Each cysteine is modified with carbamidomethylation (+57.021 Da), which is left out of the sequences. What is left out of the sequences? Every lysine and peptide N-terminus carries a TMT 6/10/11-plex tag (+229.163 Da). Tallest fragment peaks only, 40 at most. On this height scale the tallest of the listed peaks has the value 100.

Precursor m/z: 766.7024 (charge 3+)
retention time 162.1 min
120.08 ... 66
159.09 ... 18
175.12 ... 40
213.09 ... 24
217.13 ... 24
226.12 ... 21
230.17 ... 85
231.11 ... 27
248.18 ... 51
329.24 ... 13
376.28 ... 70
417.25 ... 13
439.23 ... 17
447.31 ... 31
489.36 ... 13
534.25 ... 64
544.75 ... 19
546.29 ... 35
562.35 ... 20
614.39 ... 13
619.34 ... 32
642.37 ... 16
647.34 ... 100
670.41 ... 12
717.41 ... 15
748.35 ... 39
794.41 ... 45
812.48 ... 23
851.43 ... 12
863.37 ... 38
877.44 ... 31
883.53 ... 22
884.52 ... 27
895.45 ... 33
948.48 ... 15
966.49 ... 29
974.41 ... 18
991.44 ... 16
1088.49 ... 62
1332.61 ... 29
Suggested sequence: SCGLFTAPFPQDSDELER
Reliability: firm, 99%
Modifications: only the fixed ones
Molecular formula: C97[13C]4H153N24[15N]O34S
Calculated monoisotopic mass: 2297.0837 Da
Error: +0.7 ppm
Explained intensity: 65%
Bond coverage: 12 of 17
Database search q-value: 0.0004
Measured neutral mass: 2297.085 Da
Ion assignments: imm F (120.08) | y1+ (175.12) | PQ internal (226.12) | tag ion (230.17) | y3+ (417.25) | b3+ (534.25) | y9++ (544.75) | y4+ (546.29) | a4+ (619.34) | b4+ (647.34) | y6+ (748.35) | b5+ (794.41) | y7+ (863.37) | b6-H2O+ (877.44) | b6+ (895.45) | b7-H2O+ (948.48) | b7+ (966.49) | y8-NH3+ (974.41) | y8+ (991.44) | y9+ (1088.49) | y11+ (1332.61)

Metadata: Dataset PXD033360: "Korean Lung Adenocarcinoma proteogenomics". Source species: Homo sapiens. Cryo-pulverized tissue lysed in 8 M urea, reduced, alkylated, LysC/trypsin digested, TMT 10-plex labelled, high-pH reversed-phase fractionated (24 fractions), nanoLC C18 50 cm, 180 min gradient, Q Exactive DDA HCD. The sample: material: lung tissue; clinical group: never-smoker lung adenocarcinoma without EGFR or ALK alteration; extract: tryptic peptides, high-pH reversed-phase fraction, global proteome; fraction: 13. Digestion protease: trypsin. Acquisition: HCD on Q Exactive.